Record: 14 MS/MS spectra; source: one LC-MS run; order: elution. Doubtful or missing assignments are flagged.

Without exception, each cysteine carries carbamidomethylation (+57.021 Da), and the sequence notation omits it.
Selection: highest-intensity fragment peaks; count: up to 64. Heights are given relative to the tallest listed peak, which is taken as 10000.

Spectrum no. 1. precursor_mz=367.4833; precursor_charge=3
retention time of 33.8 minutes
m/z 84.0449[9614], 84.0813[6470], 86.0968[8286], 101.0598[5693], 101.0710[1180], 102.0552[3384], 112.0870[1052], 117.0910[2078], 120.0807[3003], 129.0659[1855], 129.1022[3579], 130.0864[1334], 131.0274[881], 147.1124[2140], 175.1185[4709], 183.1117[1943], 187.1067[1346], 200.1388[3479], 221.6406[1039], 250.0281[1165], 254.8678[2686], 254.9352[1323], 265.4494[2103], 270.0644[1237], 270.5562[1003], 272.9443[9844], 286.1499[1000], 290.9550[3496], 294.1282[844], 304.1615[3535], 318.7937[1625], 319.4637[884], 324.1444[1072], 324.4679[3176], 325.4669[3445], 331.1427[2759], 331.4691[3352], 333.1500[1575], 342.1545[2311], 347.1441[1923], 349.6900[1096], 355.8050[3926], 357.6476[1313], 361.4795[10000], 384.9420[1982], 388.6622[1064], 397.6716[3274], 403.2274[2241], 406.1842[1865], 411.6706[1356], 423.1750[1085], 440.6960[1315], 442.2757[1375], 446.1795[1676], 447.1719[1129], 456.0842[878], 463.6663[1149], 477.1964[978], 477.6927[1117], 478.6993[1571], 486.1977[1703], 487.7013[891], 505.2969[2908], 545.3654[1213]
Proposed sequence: ECQELVER, carrying a calcium ion in place of two protons (+37.947 Da) at an undetermined site
Confidence: fairly confident, 90%
Could also be: n/a
Taxon: Bacillus atrophaeus
Interpreted peaks:
84.0449	Imm-E-H2O
86.0968	Imm-L/I
101.0710	Imm-Q
102.0552	a1
112.0870	Imm-R-NH3
175.1185	y1
286.1499	y2-H2O
304.1615	y2
324.4679	y7^3
333.1500	y5-H2O^2
342.1545	y5^2
361.4795	p-H2O^3
397.6716	y6-NH3^2
403.2274	y3
406.1842	y6^2
456.0842	int CQE(+37.95)
477.1964	y7-H2O^2
486.1977	y7^2

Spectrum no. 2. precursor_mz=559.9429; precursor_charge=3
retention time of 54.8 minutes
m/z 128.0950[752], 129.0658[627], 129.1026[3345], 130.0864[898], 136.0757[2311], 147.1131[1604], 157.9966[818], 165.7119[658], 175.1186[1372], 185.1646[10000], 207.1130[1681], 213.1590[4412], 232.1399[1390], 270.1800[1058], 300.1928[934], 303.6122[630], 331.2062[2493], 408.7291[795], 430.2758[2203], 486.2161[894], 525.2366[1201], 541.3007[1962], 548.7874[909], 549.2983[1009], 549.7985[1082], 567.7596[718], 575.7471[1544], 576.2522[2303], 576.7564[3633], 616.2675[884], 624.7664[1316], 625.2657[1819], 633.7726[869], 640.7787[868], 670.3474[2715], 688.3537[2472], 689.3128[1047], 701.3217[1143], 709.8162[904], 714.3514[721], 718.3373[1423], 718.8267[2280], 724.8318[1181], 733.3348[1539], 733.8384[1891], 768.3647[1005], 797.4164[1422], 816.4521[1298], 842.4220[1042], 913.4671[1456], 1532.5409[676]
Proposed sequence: no confident match

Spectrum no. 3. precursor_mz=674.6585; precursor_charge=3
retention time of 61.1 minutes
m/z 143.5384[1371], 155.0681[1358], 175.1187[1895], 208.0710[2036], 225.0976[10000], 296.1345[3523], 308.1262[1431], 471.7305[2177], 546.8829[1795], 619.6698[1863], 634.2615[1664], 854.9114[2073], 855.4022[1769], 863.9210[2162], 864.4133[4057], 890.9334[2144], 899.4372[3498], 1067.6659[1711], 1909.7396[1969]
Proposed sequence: SHAPLAIGGFTDANEEKVK and a calcium ion in place of two protons (+37.947 Da), position not fixed by the fragments
Confidence: tentative, 40%
Could also be: n/a
Interpreted peaks:
225.0976	b2
296.1345	b3
854.9114	y16-H2O^2
863.9210	y16^2
890.9334	y17-NH3^2
899.4372	y17^2

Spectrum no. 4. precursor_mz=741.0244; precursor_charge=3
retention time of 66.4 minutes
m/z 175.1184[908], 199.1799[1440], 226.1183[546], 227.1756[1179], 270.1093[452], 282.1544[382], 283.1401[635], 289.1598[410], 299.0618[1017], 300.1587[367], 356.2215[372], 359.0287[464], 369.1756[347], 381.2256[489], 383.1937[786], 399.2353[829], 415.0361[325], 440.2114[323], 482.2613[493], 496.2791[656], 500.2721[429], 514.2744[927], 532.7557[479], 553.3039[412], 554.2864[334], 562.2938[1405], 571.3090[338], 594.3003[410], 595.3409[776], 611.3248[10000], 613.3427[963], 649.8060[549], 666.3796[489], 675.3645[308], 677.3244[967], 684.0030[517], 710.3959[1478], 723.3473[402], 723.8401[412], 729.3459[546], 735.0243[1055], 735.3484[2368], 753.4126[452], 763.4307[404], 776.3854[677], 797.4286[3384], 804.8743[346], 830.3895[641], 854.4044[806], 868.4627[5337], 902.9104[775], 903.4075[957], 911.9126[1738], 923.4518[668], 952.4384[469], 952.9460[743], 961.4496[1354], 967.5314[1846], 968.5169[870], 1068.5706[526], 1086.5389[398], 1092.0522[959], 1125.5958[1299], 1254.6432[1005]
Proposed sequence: GNKVDVVKGEAYFVDSNSVR with a calcium ion in place of two protons (+37.947 Da) (unlocalised)
Confidence: fairly confident, 90%
Could also be: n/a
Taxon: Bacillus atrophaeus
Interpreted peaks:
175.1184	y1
282.1544	b3-H2O
283.1401	b3-NH3
381.2256	b4-H2O
399.2353	b4
532.7557	b10^2
562.2938	y5
613.3427	b6
649.8060	b12^2
677.3244	y6
684.0030	y18^3
723.3473	b13^2
735.0243	p-H2O^3
735.3484	p-NH3^3
776.3854	y7
804.8743	y14^2
830.3895	b15^2
854.4044	y15^2
902.9104	y16-H2O^2
903.4075	y16-NH3^2
911.9126	y16^2
923.4518	y8
952.4384	y17-H2O^2
952.9460	y17-NH3^2
961.4496	y17^2
1086.5389	y9

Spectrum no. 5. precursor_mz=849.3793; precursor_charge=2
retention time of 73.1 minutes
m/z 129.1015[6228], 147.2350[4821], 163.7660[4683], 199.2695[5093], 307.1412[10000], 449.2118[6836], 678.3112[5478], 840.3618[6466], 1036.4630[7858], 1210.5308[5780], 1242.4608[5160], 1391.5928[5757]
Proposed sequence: AGVDMTSPEPIEAACK + a sodium ion in place of a proton (+21.982 Da) (site open)
Confidence: tentative, 40%
Could also be: n/a
Interpreted peaks:
129.1015	y1-H2O
307.1412	y2
449.2118	y4
840.3618	p-H2O^2
1036.4630	y9
1391.5928	b14

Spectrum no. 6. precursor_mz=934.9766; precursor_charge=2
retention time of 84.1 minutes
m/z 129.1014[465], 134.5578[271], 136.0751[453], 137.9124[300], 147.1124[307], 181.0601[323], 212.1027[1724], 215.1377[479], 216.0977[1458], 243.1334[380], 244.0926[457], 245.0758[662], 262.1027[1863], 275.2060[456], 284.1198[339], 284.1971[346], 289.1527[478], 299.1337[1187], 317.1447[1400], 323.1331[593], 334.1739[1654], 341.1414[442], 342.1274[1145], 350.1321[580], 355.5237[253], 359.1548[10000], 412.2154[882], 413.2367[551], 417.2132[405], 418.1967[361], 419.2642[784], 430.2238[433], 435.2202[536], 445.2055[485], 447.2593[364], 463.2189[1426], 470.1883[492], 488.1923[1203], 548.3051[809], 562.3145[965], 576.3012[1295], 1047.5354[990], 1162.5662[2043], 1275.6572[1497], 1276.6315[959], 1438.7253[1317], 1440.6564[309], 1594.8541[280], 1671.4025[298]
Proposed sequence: SQTLYIDGEWISAEKK via the M+1 peak
Confidence: confident, 99%
Could also be: n/a
Molecular formula: C84H130N20O28 | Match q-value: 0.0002 | Taxon: Bacillus atrophaeus
Interpreted peaks:
129.1014	y1-H2O
136.0751	Imm-Y
147.1124	y1
216.0977	b2
275.2060	y2
289.1527	a3
299.1337	b3-H2O
317.1447	b3
412.2154	b4-H2O
430.2238	b4
562.3145	y5
1047.5354	y9
1162.5662	y10
1275.6572	y11
1438.7253	y12

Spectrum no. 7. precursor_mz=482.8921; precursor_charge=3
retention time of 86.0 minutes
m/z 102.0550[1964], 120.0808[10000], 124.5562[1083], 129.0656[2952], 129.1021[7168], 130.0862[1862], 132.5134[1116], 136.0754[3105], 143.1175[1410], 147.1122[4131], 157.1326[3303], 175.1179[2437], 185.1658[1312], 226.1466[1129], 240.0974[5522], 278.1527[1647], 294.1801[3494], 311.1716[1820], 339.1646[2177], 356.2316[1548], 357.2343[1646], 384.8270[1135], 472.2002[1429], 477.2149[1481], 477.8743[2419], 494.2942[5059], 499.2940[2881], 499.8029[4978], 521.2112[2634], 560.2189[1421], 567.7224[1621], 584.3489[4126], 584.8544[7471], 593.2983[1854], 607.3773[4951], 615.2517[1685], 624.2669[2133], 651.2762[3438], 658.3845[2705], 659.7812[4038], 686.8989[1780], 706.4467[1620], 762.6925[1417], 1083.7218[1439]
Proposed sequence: KAIADALEGFDMK and a calcium ion in place of two protons (+37.947 Da), position not fixed by the fragments
Confidence: fairly confident, 90%
Could also be: n/a
Taxon: Bacillus atrophaeus
Interpreted peaks:
120.0808	Imm-F
129.1021	y1-H2O
130.0862	y1-NH3
147.1122	y1
278.1527	y2
477.2149	p-NH3^3
499.2940	b5
567.7224	y10^2
615.2517	y11-H2O^2
624.2669	y11^2
651.2762	y12-NH3^2
659.7812	y12^2

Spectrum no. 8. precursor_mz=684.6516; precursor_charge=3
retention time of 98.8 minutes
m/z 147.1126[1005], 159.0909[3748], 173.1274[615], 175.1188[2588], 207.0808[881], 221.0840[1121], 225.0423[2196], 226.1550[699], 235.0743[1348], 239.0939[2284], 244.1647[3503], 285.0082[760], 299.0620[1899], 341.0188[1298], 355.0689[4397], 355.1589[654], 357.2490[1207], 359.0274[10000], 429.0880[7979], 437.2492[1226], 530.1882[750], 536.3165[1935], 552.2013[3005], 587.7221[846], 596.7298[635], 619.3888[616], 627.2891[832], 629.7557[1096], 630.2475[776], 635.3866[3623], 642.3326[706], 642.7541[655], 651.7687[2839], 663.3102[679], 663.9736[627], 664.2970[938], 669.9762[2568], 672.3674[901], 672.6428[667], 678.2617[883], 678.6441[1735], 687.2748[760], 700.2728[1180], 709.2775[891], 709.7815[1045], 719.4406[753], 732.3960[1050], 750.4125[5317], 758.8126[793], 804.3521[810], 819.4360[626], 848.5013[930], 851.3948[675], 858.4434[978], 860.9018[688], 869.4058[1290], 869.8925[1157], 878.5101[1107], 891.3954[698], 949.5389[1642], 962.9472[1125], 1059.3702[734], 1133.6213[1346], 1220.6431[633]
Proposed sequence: GAWLEYETDAKDVVYVR with a calcium ion in place of two protons (+37.947 Da) (unlocalised)
Confidence: fairly confident, 90%
Could also be: n/a
Taxon: Bacillus atrophaeus
Interpreted peaks:
159.0909	Imm-W
175.1188	y1
437.2492	y3
536.3165	y4
635.3866	y5
642.7541	b11-H2O^2
651.7687	b11^2
678.6441	p-H2O^3
700.2728	b12-H2O^2
709.2775	b12^2
709.7815	b12^2 iso1
732.3960	y6-H2O
750.4125	y6
758.8126	b13^2
804.3521	y13-NH3^2
869.4058	y14^2
878.5101	y7
949.5389	y8

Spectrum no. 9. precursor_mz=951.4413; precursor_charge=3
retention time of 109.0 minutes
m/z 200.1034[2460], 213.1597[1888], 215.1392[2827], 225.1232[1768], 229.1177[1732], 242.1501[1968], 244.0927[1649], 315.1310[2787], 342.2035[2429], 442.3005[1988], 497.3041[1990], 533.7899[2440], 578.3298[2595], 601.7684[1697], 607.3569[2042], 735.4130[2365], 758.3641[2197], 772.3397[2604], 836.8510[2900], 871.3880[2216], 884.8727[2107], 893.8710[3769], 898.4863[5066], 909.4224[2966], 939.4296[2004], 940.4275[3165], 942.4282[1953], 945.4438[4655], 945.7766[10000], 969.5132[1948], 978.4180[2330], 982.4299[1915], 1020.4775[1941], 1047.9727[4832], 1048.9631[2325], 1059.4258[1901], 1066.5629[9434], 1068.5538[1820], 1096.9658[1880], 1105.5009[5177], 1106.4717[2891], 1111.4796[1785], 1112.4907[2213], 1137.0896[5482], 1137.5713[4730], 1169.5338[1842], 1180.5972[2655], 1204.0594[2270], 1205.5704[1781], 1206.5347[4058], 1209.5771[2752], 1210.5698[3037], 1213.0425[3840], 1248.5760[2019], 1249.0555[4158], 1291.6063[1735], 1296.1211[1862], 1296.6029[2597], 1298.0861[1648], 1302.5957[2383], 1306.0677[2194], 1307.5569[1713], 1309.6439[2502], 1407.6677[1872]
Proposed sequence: GALDASKDFAASELEENPAYQYAVVR with a calcium ion in place of two protons (+37.947 Da); the site is not settled
Confidence: fairly confident, 90%
Could also be: n/a
Taxon: Bacillus atrophaeus
Interpreted peaks:
229.1177	int LD
242.1501	b3
244.0927	int EN
533.7899	y9^2
607.3569	y5
735.4130	y6
758.3641	b8
772.3397	b15^2
836.8510	b16^2
884.8727	b17-H2O^2
893.8710	b17^2
898.4863	y7
945.4438	p-H2O^3
945.7766	p-NH3^3
969.5132	y8
1047.9727	y18^2
1066.5629	y9
1096.9658	y19-NH3^2
1105.5009	y19^2
1169.5338	y20^2
1180.5972	y10
1204.0594	y21-H2O^2
1213.0425	y21^2
1248.5760	y22^2
1306.0677	y23^2
1309.6439	y11

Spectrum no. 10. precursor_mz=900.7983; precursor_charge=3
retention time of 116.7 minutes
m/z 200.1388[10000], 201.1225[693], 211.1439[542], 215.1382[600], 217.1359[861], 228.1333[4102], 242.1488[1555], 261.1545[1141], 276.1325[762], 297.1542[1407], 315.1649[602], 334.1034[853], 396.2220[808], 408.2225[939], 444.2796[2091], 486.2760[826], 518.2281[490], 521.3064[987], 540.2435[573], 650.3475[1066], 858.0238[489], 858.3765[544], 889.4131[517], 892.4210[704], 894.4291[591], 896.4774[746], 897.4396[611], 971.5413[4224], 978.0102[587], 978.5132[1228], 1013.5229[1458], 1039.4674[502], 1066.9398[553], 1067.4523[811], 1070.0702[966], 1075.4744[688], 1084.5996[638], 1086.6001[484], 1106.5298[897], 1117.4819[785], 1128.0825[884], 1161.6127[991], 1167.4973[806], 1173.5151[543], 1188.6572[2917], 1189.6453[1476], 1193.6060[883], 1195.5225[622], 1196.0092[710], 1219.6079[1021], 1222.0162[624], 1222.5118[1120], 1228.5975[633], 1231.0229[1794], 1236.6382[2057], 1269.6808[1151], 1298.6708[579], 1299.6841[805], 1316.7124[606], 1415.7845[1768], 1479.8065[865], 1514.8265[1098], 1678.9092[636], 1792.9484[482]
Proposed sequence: NISMDIAYNYVVQPDKVVELFNK via the M+1 peak
Confidence: confident, 99%
Could also be: n/a
Molecular formula: C123H191N29O37S | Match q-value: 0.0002 | Taxon: Bacillus atrophaeus
Interpreted peaks:
200.1388	a2
201.1225	int IS
228.1333	b2
261.1545	y2
297.1542	b3-H2O
315.1649	b3
334.1034	int SMD
408.2225	y3
521.3064	y4
540.2435	int YNYV
650.3475	y5
896.4774	y15^2
978.0102	y16^2
978.5132	y16^2 iso1
1013.5229	y17^2
1070.0702	y18^2
1188.6572	y10
1299.6841	y11-NH3
1316.7124	y11
1415.7845	y12

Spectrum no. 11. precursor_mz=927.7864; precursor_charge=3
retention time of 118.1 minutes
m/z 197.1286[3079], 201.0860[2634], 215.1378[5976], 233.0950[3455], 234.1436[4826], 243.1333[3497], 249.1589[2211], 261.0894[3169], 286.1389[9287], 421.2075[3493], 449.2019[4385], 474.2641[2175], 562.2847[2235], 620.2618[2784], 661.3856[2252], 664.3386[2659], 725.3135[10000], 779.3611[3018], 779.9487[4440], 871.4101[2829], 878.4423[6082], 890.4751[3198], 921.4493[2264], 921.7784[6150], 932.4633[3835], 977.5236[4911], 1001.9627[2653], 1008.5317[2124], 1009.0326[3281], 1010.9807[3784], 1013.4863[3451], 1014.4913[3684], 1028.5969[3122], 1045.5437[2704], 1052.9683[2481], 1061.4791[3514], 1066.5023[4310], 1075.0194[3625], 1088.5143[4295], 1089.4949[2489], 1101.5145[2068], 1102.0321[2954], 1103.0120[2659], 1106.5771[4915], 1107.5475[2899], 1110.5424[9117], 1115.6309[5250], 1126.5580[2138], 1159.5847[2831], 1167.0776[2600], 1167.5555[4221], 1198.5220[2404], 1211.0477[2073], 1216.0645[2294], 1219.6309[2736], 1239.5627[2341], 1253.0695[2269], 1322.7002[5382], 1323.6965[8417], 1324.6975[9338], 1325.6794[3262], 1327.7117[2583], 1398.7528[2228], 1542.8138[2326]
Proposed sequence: GIDYLAQGTLYTDIIESGTATAQTIK and a calcium ion in place of two protons (+37.947 Da), position not fixed by the fragments
Confidence: tentative, 40%
Could also be: n/a
Interpreted peaks:
286.1389	b3
421.2075	a4
449.2019	b4
562.2847	b5
661.3856	y6
921.7784	p-H2O^3
977.5236	y10
1010.9807	y19^2
1066.5023	y20-NH3^2
1075.0194	y20^2
1102.0321	y21-NH3^2
1110.5424	y21^2
1167.0776	y22^2

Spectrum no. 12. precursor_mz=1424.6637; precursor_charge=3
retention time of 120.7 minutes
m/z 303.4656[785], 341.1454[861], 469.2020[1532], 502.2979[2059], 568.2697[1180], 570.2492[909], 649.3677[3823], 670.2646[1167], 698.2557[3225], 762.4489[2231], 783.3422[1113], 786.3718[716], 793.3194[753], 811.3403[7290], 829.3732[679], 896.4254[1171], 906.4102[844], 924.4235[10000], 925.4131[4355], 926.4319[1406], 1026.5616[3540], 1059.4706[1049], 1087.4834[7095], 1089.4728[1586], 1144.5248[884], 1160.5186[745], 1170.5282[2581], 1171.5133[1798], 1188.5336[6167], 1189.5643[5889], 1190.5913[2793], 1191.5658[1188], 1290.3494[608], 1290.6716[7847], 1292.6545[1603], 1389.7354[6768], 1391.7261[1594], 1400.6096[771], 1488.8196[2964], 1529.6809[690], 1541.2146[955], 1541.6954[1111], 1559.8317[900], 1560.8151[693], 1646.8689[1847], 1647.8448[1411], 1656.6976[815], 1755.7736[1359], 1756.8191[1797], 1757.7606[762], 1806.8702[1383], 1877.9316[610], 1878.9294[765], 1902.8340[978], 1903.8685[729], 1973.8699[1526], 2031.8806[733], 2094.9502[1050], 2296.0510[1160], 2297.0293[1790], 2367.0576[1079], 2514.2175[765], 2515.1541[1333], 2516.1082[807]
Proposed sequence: HDDCGLLIYTPDQQVFAGGSGCACSAVVTYTYIFNQLK via the M+3 peak
Confidence: fairly confident, 95%
Could also be: n/a
Molecular formula: C188H282N48O60S3 | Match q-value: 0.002 | Taxon: Bacillus atrophaeus
Interpreted peaks:
341.1454	int PDQ
469.2020	int PDQQ
502.2979	y4
568.2697	int PDQQV
649.3677	y5
698.2557	b6
762.4489	y6
783.3422	a7
793.3194	b7-H2O
811.3403	b7
896.4254	a8
906.4102	b8-H2O
924.4235	b8
1026.5616	y8
1087.4834	b9
1170.5282	b10-H2O
1188.5336	b10
1290.6716	y10
1389.7354	y11
1400.6096	b12
1488.8196	y12
1541.2146	y28^2
1559.8317	y13
1646.8689	y14
1755.7736	b15
1877.9316	y16
1878.9294	y16 iso1
1902.8340	b16
1973.8699	b17
2296.0510	y21
2514.2175	y23

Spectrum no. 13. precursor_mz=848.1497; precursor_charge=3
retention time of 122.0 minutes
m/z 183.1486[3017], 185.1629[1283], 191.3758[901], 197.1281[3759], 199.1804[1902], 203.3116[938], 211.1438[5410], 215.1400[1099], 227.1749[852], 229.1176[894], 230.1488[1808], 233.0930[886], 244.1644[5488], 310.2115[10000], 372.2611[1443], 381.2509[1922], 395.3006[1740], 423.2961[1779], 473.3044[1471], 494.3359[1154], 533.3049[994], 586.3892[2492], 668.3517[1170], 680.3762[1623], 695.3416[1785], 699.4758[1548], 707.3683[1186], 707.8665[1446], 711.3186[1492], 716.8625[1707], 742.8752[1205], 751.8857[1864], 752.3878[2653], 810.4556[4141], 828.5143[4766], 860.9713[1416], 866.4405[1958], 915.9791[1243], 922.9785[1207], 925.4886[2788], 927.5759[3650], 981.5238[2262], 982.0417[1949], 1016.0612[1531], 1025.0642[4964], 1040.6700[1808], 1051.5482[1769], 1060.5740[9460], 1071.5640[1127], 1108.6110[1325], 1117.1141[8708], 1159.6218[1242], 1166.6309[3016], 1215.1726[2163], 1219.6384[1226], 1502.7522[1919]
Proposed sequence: LPVIASLEQLDETALVEILTKPK + a sodium ion in place of a proton (+21.982 Da) (site open)
Confidence: fairly confident, 90%
Could also be: n/a
Taxon: Bacillus atrophaeus
Interpreted peaks:
183.1486	a2
197.1281	int PV
199.1804	int IL-CO
211.1438	b2
215.1400	int LT
227.1749	int IL
229.1176	int LD
230.1488	int TK
244.1644	y2
310.2115	b3
372.2611	y3
381.2509	int PVIA
395.3006	a4
423.2961	b4
473.3044	y4
494.3359	b5
586.3892	y5
699.4758	y6
810.4556	y22^3
828.5143	y7
915.9791	y16-H2O^2
927.5759	y8
981.5238	y17^2
1016.0612	y18-H2O^2
1025.0642	y18^2
1040.6700	y9
1060.5740	y19^2
1108.6110	y20-NH3^2
1117.1141	y20^2
1166.6309	y21^2
1215.1726	y22^2
1502.7522	b14

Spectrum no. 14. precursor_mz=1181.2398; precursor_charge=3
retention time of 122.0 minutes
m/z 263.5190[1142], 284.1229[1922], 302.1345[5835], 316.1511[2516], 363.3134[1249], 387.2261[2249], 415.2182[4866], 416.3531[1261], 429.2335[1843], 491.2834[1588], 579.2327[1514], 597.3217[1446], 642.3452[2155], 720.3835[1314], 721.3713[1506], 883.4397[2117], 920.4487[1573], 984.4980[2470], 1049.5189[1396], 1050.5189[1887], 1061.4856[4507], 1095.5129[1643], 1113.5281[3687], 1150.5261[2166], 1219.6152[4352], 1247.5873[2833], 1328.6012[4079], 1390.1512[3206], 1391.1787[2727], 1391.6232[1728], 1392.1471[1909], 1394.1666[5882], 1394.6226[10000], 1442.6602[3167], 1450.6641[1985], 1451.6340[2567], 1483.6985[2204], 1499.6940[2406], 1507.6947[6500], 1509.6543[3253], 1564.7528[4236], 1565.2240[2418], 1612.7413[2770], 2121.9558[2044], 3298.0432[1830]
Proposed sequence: VSDLINIMYEELPYNLEEQLETYTQKESK + a sodium ion in place of a proton (+21.982 Da) (site open)
Confidence: fairly confident, 90%
Could also be: n/a
Taxon: Bacillus atrophaeus
Interpreted peaks:
284.1229	b3-H2O
302.1345	b3
415.2182	b4
429.2335	int SDLI
491.2834	y4
642.3452	b6
720.3835	y6
883.4397	y7
920.4487	y15^2
984.4980	y8
1049.5189	b9
1050.5189	y17^2
1095.5129	y9-H2O
1113.5281	y9
1328.6012	y21^2
1442.6602	b12
1450.6641	y23^2
1483.6985	y12
1507.6947	y24^2
1612.7413	y13

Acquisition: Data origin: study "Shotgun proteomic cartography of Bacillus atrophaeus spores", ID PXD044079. This one is from Bacillus atrophaeus ATCC 9372. Sample conditions: strain: ATCC 9372; material: spores; extract: SDS-PAGE single band, trypsin digest. Proteolysis: trypsin. Source instrument: Q Exactive HF.